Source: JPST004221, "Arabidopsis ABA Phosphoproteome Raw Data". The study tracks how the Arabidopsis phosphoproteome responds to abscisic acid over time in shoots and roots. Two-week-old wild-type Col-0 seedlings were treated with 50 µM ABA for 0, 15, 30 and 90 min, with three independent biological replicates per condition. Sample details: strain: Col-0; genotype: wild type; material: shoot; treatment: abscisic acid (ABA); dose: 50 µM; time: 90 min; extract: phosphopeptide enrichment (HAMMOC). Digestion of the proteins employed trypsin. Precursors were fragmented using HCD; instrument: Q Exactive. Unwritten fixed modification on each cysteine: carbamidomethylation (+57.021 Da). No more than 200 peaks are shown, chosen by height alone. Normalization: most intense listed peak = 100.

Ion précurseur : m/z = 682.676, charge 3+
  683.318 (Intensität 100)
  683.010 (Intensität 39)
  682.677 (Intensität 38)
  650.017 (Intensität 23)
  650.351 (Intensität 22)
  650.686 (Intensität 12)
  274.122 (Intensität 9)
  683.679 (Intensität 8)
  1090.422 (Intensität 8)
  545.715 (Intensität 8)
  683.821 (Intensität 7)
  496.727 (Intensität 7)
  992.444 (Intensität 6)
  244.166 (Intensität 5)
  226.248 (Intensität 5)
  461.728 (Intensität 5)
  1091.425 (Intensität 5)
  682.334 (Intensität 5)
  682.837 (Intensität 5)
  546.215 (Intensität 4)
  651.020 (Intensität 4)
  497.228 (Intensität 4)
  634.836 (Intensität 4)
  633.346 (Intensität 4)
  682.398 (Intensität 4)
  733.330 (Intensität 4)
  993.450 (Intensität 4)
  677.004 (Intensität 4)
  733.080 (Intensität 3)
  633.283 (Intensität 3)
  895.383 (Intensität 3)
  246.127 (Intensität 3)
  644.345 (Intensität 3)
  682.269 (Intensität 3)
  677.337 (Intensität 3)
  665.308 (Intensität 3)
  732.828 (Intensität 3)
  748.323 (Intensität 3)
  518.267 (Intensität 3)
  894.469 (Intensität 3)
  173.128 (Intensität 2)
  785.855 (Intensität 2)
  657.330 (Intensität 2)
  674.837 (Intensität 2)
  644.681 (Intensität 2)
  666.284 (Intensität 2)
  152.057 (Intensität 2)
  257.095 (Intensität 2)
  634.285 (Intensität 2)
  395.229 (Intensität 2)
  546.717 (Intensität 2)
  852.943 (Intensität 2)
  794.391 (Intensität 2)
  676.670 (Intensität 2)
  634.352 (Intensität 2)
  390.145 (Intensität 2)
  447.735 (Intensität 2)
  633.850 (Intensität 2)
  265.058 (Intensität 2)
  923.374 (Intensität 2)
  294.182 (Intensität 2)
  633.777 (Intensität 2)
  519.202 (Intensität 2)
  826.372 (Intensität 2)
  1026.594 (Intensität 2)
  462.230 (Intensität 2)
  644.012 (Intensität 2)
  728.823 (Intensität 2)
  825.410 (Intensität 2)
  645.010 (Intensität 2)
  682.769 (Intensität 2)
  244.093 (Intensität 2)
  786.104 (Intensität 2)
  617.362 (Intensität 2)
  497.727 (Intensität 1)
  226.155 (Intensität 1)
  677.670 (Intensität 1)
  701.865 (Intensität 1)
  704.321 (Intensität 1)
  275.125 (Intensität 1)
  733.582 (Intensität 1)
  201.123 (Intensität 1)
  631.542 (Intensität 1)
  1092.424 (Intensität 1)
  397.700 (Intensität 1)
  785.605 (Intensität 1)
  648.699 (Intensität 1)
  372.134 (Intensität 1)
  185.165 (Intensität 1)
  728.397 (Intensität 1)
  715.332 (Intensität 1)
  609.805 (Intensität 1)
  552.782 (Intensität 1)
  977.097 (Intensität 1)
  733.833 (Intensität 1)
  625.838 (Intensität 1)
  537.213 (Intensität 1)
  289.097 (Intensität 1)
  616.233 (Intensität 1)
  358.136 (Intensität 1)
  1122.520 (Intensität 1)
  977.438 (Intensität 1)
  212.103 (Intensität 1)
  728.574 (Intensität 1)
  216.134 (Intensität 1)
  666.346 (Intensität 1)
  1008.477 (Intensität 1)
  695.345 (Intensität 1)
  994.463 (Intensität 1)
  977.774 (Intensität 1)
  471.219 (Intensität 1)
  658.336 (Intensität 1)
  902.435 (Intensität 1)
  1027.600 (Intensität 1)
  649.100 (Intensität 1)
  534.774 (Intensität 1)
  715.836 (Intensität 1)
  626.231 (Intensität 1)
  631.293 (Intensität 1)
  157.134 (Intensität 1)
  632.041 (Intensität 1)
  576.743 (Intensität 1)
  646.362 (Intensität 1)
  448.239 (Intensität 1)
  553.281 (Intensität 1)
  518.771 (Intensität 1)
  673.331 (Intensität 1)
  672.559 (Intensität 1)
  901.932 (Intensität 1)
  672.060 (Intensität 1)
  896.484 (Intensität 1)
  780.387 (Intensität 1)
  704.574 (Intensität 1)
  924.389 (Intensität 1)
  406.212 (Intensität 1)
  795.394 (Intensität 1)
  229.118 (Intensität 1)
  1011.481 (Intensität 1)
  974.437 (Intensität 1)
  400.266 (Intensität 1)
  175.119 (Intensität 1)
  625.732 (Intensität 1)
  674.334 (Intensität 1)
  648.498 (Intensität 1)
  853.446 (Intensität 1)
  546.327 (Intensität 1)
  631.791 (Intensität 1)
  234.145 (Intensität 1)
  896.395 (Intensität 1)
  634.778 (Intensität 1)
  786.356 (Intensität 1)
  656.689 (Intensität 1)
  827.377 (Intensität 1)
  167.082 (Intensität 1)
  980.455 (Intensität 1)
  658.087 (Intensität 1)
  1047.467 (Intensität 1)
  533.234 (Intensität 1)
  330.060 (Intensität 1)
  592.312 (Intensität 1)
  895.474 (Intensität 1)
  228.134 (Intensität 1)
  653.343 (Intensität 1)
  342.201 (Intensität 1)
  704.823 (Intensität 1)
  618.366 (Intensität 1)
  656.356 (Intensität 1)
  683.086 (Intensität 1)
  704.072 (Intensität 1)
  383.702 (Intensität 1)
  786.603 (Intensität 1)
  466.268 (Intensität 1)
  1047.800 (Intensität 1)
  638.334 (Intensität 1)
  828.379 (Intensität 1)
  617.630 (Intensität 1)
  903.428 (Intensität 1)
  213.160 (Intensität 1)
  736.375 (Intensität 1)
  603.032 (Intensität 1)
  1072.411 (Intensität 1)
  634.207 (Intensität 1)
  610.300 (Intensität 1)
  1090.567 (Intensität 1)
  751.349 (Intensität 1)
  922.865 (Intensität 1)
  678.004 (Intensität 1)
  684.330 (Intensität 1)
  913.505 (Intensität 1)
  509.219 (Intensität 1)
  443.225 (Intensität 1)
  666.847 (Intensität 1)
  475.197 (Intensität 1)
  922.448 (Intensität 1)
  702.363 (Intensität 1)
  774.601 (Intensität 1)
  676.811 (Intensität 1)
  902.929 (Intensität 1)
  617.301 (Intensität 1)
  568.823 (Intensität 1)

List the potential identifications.
RSGQLDHQLS[+79.9663]NLASSKPK
Reliability: very high, 99%

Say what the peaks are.
226.155  y2-H2O
244.166  y2
397.700  b7++
461.728  b8++
462.230  b8++ isotope
518.267  b9++
518.771  b9++ isotope
546.327  y5
552.782  b10-H3PO4++
553.281  b10-H3PO4++ isotope
609.805  b11-H3PO4++
617.362  y6
618.366  y6 isotope
646.362  y12-H3PO4++
650.017  prec-H3PO4+++
650.351  prec-H3PO4+++ isotope
650.686  prec-H3PO4+++ 2nd isotope
651.020  prec-H3PO4+++ 3rd isotope
657.330  b6
658.336  b6 isotope
666.346  b12-H3PO4++
666.847  b12-H3PO4++ isotope
676.670  prec-H2O+++
677.004  prec-NH3+++
677.337  prec-NH3+++ isotope
677.670  prec-NH3+++ 2nd isotope
678.004  prec-NH3+++ 3rd isotope
682.677  prec+++
683.010  prec+++ isotope
695.345  y12++
701.865  b13-H3PO4++
702.363  b13-H3PO4++ isotope
715.332  b12++
715.836  b12++ isotope
785.855  b14-NH3++
786.356  b14-NH3++ isotope
794.391  b7
795.394  b7 isotope
852.943  b16-H3PO4++
853.446  b16-H3PO4++ isotope
896.484  y17-H3PO4++
901.932  b16++
902.435  b16++ isotope
902.929  b16++ 2nd isotope
903.428  b16++ 3rd isotope
913.505  y9-H3PO4
922.448  b8
1011.481  y9
1026.594  y10-H3PO4
1027.600  y10-H3PO4 isotope

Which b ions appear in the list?
b6, b7, b8, b9, b12 and b16.